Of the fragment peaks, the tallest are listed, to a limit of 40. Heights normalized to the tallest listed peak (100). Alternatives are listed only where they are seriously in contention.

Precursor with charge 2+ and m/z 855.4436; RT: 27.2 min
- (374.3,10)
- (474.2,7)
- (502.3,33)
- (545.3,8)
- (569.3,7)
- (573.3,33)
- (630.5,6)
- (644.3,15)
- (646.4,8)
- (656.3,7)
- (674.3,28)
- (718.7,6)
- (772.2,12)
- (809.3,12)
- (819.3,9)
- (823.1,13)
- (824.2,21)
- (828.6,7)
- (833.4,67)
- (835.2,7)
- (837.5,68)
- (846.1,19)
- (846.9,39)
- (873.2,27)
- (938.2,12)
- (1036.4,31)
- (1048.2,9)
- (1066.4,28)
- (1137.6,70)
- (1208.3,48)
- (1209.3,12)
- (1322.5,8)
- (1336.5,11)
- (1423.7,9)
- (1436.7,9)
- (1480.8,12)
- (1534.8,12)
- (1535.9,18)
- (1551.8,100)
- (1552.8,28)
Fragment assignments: 644.3 is y6, 772.2 is y7, 873.2 is y8, 1036.4 is y9, 1137.6 is y10, 569.3 is y10^2, 1208.3 is y11, 1336.5 is y12, 1423.7 is y13, 374.3 is b2, 674.3 is b5, 837.5 is b6, 938.2 is b7, 1066.4 is b8, 1322.5 is b11, 1436.7 is b12, 1535.9 is b13, 656.3 is b5-H2O, 819.3 is b6-H2O, 474.2 is a3, 545.3 is a4, 646.4 is a5, 809.3 is a6, 502.3 is y4 or b3, 573.3 is y5 or b4, 846.9 is parent-H2O^2, 1209.3 is y11 13C
Matches:
#1 (tmt)-GSQATYTQAANNVR | 99%
PTMs: a TMT 6/10/11-plex tag on the N-terminus | Calculated monoisotopic mass: 1708.8696 Da | Mass error: +1.8 ppm | Intensity explained: 65% | Residues whose order the peaks leave open: A9-N11

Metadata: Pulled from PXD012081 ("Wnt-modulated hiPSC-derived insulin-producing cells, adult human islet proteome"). The sample comes from Homo sapiens. The sample: run type: fraction series; material: hiPSC-derived pancreatic endocrine cells and adult pancreatic islets (mixed in TMT pool); extract: basic pH reversed-phase peptide fraction. Peptides were produced with trypsin as the protease. Note that the data were acquired on Orbitrap Fusion with CID fragmentation. Fragment tolerance: 0.5 m/z.